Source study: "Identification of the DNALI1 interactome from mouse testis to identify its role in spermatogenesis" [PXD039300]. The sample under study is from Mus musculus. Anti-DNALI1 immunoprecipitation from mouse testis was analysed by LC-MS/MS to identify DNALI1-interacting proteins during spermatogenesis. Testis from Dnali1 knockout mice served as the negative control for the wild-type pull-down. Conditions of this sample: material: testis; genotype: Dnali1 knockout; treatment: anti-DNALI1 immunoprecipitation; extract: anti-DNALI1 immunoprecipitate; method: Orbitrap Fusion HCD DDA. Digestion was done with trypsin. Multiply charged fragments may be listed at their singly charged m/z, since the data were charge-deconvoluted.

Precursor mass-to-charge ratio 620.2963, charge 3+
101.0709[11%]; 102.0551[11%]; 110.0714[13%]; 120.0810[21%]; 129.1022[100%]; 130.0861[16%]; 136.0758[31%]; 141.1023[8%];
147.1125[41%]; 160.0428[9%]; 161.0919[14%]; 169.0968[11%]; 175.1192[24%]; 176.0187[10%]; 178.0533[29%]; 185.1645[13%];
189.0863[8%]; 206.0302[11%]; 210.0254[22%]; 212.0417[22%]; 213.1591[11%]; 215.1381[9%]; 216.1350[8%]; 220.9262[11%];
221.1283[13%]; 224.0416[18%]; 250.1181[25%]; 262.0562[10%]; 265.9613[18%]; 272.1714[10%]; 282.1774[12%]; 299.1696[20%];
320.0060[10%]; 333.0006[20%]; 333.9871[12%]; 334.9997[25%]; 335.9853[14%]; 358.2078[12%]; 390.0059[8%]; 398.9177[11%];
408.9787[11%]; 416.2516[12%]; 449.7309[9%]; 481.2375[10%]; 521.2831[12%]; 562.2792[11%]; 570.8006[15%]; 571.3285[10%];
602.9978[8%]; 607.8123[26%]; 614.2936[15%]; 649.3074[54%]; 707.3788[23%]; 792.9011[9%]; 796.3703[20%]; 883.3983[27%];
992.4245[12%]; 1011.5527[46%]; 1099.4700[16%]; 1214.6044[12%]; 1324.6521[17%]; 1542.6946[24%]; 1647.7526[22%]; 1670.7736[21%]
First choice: TSKWEKTDSFSC[+71.0371]NVR
Conf.: 70%
Assignments:
y1 +R 175.1192
y4 +C[+71.0371]NV 562.2792
y5 +S 649.3074
y6 +F 796.3703
y7 +S 883.3983
y9 +TD 1099.4700
y10++ +K 614.2936
y12 +WE 1542.6946
y13 +K 1670.7736
b2 +TS 189.0863
b3-H2O 299.1696
a2 161.0919
imm. E 102.0551
imm. F 120.0810